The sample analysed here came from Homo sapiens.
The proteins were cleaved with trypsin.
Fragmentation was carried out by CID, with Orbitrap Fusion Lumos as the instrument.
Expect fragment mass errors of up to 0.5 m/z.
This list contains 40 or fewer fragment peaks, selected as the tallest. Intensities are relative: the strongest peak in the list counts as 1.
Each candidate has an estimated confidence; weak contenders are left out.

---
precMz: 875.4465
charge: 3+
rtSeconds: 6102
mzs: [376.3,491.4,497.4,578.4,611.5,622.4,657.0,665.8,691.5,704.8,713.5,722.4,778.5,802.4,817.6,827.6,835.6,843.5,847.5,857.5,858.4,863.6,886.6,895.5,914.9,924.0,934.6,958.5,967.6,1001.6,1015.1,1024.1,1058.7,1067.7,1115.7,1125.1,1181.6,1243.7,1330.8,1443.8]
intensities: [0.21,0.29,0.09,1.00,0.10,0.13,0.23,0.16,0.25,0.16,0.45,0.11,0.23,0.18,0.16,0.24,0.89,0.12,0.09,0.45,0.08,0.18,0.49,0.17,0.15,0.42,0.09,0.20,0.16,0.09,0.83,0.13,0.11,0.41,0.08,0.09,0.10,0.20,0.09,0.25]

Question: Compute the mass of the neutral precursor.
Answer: M = (m/z − 1.00728) × 3 = 2623.318 Da.

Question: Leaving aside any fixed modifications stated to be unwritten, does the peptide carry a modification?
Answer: Yes, the following: a TMT 6/10/11-plex tag on the N-terminus, carbamidomethylation on C13 and a TMT 6/10/11-plex tag on K21.

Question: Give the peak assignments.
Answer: 376.3 = y1 +K[+229.1629], 491.4 = y2 +D, 578.4 = y3 +S, 691.5 = y4 +L, 778.5 = y5 +S, 835.6 = y6 +G, 934.6 = y7 +V, 1181.6 = y9 +C[+57.0215]S, 497.4 = b3 +[+229.1629]-GPL, 611.5 = b4 +N, 827.6 = b6 +SE, 1001.6 = b8 +SS, 1115.7 = b9 +N, 1243.7 = b10 +Q, 622.4 = b10^2, 1330.8 = b11 +S, 665.8 = b11^2, 1443.8 = b12 +L, 722.4 = b12^2, 802.4 = b13^2 +C[+57.0215], 895.5 = b15^2 +SV, 924.0 = b16^2 +G, 967.6 = b17^2 +S, 1024.1 = b18^2 +L, 1067.7 = b19^2 +S, 1125.1 = b20^2 +D, 817.6 = y6-H2O, 657.0 = b11-H2O^2, 713.5 = b12-H2O^2, 958.5 = b17-H2O^2, 1015.1 = b18-H2O^2, 1058.7 = b19-H2O^2, 886.6 = b15-H2O^2 or a7

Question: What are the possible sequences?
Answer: [+229.1629]-GPLNSESSNQSLC[+57.0215]SVGSLSDK[+229.1629] [0.99]

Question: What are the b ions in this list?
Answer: b3, b4, b6, b8, b9, b10, b11, b12, b13, b15, b16, b17, b18, b19 and b20.

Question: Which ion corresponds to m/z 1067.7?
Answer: The m/z 1067.7 peak is b19^2, meaning the first 19 residues (GPLNSESSNQSLCSVGSLS), charge 2+.